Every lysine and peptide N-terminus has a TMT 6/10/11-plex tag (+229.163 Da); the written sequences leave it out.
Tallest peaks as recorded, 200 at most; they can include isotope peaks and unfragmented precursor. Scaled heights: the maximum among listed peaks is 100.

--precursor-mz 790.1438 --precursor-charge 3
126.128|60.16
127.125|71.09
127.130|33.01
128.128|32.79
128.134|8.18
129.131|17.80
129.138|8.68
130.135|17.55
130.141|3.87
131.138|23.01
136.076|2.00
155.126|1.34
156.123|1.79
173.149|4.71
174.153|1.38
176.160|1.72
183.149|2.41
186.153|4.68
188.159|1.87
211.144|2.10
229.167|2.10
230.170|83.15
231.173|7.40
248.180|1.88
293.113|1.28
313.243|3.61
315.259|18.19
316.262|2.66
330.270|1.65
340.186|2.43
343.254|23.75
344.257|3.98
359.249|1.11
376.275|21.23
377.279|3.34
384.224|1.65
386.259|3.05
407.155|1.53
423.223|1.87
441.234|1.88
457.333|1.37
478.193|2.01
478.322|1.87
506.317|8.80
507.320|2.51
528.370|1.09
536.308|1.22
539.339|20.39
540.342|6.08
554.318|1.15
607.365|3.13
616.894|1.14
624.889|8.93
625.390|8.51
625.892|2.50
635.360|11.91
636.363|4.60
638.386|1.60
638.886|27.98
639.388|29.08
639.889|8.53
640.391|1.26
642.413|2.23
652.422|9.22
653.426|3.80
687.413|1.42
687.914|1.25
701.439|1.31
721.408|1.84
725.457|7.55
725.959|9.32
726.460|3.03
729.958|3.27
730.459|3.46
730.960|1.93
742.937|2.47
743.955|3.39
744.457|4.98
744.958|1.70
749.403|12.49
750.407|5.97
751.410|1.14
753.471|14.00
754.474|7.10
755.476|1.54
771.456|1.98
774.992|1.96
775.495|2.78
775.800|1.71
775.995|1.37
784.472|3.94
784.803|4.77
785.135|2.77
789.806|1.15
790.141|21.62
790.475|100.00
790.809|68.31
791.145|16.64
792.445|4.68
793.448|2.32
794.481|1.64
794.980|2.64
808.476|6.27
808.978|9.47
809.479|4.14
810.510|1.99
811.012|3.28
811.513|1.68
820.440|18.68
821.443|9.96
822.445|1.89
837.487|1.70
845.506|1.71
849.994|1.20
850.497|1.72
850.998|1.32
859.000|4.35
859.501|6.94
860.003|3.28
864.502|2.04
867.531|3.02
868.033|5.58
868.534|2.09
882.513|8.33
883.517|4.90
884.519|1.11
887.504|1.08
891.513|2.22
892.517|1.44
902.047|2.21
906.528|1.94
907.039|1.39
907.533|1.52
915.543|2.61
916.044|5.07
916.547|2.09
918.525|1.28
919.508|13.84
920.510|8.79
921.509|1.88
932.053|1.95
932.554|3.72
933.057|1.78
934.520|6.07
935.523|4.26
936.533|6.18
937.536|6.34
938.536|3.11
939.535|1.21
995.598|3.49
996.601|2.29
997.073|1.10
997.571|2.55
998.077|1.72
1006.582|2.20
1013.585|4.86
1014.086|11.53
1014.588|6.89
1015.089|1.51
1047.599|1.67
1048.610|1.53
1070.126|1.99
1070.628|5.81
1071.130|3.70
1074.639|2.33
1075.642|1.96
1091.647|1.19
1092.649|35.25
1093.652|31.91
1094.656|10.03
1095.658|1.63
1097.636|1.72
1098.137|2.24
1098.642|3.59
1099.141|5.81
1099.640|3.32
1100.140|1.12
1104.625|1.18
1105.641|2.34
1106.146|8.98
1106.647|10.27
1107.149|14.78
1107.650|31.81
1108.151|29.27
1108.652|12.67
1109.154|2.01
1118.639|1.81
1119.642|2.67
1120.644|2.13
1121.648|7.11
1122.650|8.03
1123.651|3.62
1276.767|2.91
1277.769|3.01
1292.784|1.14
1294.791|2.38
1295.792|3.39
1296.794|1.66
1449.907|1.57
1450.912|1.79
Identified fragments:
376.275,y1 +K
539.339,y2 +Y
652.422,y3 +L
753.471,y4 +T
882.513,y5 +E
995.598,y6 +L
1092.649,y7 +P
1449.907,y8 +K
725.457,y8++
774.992,y9++ +V
810.510,y10++ +A
867.531,y11++ +N
932.053,y12++ +E
1013.585,y13++ +Y
343.254,b1 +I
506.317,b2 +Y
635.360,b3 +E
749.403,b4 +N
820.440,b5 +A
919.508,b6 +V
1276.767,b7 +K
638.886,b7++
687.413,b8++ +P
743.955,b9++ +L
808.476,b10++ +E
859.000,b11++ +T
915.543,b12++ +L
997.073,b13++ +Y
359.249,y1-NH3
864.502,y5-H2O
1074.639,y7-H2O
849.994,b11-H2O++
315.259,a1
478.322,a2
607.365,a3
721.408,a4
792.445,a5
891.513,a6
784.472,prec-NH3+++
790.141,prec+++
183.149,int(PL-CO)
211.144,int(PL)
293.113,int(YE)
340.186,int(PLE)
407.155,int(YEN)
441.234,int(PLET)
457.333,int(VK)
478.193,int(YENA)
528.370,int(AVK)
554.318,int(PLETL)
642.413,int(NAVK)
136.076,imm. Y
230.170,tag ion
126.128,tag reporter
127.125,tag reporter
127.130,tag reporter
128.128,tag reporter
128.134,tag reporter
129.131,tag reporter
129.138,tag reporter
130.135,tag reporter
130.141,tag reporter
131.138,tag reporter
231.173,tag ion isotope
316.262,a1 isotope
344.257,b1 isotope
377.279,y1 isotope
507.320,b2 isotope
540.342,y2 isotope
636.363,b3 isotope
639.388,b7++ isotope
639.889,b7++ 2nd isotope
640.391,b7++ 3rd isotope
653.426,y3 isotope
687.914,b8++ isotope
725.959,y8++ isotope
726.460,y8++ 2nd isotope
744.457,b9++ isotope
744.958,b9++ 2nd isotope
750.407,b4 isotope
751.410,b4 2nd isotope
754.474,y4 isotope
755.476,y4 2nd isotope
775.495,y9++ isotope
775.995,y9++ 2nd isotope
784.803,prec-NH3+++ isotope
785.135,prec-NH3+++ 2nd isotope
793.448,a5 isotope
808.978,b10++ isotope
809.479,b10++ 2nd isotope
811.012,y10++ isotope
811.513,y10++ 2nd isotope
821.443,b5 isotope
822.445,b5 2nd isotope
850.497,b11-H2O++ isotope
850.998,b11-H2O++ 2nd isotope
859.501,b11++ isotope
860.003,b11++ 2nd isotope
868.033,y11++ isotope
868.534,y11++ 2nd isotope
883.517,y5 isotope
884.519,y5 2nd isotope
892.517,a6 isotope
916.044,b12++ isotope
916.547,b12++ 2nd isotope
920.510,b6 isotope
921.509,b6 2nd isotope
932.554,y12++ isotope
933.057,y12++ 2nd isotope
996.601,y6 isotope
997.571,b13++ isotope
998.077,b13++ 2nd isotope
1014.086,y13++ isotope
1014.588,y13++ 2nd isotope
1015.089,y13++ 3rd isotope
1075.642,y7-H2O isotope
1093.652,y7 isotope
1094.656,y7 2nd isotope
1095.658,y7 3rd isotope
1277.769,b7 isotope
1450.912,y8 isotope
Shortlist:
#1 IYENAVKPLETLYK | very high
Intensity explained: 67%
Cleavages seen: 13 of 13
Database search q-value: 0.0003
Neutral mass: 2367.410 Da
Order not shown by the fragments: none

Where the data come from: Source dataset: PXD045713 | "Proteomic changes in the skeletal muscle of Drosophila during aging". The origin of the sample is Drosophila melanogaster. Peptides were generated by digestion with trypsin. Instrument: Orbitrap Fusion, HCD.